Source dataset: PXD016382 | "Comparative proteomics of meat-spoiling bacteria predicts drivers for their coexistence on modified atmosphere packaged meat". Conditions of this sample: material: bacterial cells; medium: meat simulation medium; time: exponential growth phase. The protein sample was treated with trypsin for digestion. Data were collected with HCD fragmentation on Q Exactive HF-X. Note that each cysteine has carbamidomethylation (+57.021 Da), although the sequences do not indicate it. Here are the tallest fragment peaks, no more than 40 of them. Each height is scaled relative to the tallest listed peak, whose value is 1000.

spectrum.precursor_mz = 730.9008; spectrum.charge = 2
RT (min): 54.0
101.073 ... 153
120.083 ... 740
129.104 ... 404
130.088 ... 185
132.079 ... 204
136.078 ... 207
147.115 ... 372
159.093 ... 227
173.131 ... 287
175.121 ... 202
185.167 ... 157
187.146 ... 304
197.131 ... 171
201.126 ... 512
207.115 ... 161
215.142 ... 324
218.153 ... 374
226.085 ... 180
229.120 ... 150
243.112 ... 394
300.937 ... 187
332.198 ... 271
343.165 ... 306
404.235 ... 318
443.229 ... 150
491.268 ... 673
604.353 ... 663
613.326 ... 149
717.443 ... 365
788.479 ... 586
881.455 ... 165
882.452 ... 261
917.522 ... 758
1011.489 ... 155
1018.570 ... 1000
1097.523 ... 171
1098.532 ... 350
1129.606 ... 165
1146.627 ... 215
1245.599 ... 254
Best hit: LSNQTEAILSWAK
P(correct): 99%
Precursor error: +13.7 ppm; Matched intensity: 61%; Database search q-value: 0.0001; Order taken from the database: L1-S2
Peak assignments:
1018.57: y9
917.52: y8
491.27: y4
604.35: y5
788.48: y7
201.13: b2
129.10: y1-18
243.11: int. NQ
218.15: y2
147.12: y1
717.44: y6
404.24: y3
173.13: a2
159.09: Imm-W
1146.63: y10
130.09: y1-17
1129.61: y10-17
101.07: Imm-Q
443.23: b4